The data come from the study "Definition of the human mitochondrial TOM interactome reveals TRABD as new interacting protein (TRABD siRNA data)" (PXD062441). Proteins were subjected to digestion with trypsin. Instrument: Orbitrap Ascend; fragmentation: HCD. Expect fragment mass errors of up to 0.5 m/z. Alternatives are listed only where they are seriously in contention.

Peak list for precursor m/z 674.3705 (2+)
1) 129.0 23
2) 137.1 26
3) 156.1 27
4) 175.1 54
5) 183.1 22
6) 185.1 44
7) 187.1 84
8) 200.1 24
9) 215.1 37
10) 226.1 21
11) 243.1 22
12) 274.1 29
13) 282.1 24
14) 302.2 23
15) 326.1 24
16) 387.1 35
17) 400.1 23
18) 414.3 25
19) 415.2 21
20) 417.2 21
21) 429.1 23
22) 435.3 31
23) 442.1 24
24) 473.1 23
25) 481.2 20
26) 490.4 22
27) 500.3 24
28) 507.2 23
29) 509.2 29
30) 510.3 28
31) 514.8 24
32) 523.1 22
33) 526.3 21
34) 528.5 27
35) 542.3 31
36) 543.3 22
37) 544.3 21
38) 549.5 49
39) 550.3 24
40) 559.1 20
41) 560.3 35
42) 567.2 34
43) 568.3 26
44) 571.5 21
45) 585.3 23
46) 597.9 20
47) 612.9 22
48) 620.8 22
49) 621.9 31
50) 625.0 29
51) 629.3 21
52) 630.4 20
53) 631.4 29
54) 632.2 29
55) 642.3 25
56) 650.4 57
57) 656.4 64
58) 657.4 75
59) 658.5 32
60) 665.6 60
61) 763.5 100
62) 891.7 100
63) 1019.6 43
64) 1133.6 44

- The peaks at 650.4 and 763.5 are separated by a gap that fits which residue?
  The two peaks differ by 113.1; this matches leucine or isoleucine (L/I), residue mass 113.1.

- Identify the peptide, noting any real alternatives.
  TLNQQLTNHIR[Label:13C(6)15N(4)], probability 0.99

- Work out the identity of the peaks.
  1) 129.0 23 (n/a)
2) 137.1 26 (n/a)
3) 156.1 27 (n/a)
4) 175.1 54 (n/a)
5) 183.1 22 (n/a)
6) 185.1 44 (y1)
7) 187.1 84 (a2)
8) 200.1 24 (n/a)
9) 215.1 37 (b2)
10) 226.1 21 (n/a)
11) 243.1 22 (n/a)
12) 274.1 29 (n/a)
13) 282.1 24 (n/a)
14) 302.2 23 (n/a)
15) 326.1 24 (y5(2+))
16) 387.1 35 (n/a)
17) 400.1 23 (n/a)
18) 414.3 25 (n/a)
19) 415.2 21 (n/a)
20) 417.2 21 (y3-H2O)
21) 429.1 23 (n/a)
22) 435.3 31 (y3)
23) 442.1 24 (n/a)
24) 473.1 23 (n/a)
25) 481.2 20 (n/a)
26) 490.4 22 (n/a)
27) 500.3 24 (n/a)
28) 507.2 23 (n/a)
29) 509.2 29 (n/a)
30) 510.3 28 (n/a)
31) 514.8 24 (n/a)
32) 523.1 22 (n/a)
33) 526.3 21 (n/a)
34) 528.5 27 (n/a)
35) 542.3 31 (n/a)
36) 543.3 22 (n/a)
37) 544.3 21 (n/a)
38) 549.5 49 (y4)
39) 550.3 24 (n/a)
40) 559.1 20 (n/a)
41) 560.3 35 (n/a)
42) 567.2 34 (y9(2+) or b5-H2O)
43) 568.3 26 (n/a)
44) 571.5 21 (n/a)
45) 585.3 23 (b5)
46) 597.9 20 (n/a)
47) 612.9 22 (n/a)
48) 620.8 22 (n/a)
49) 621.9 31 (n/a)
50) 625.0 29 (n/a)
51) 629.3 21 (n/a)
52) 630.4 20 (n/a)
53) 631.4 29 (n/a)
54) 632.2 29 (n/a)
55) 642.3 25 (n/a)
56) 650.4 57 (y5)
57) 656.4 64 (n/a)
58) 657.4 75 (n/a)
59) 658.5 32 (n/a)
60) 665.6 60 (prec-H2O(2+))
61) 763.5 100 (y6)
62) 891.7 100 (y7)
63) 1019.6 43 (y8)
64) 1133.6 44 (y9)

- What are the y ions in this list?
  y1, y3, y4, y5, y6, y7, y8 and y9.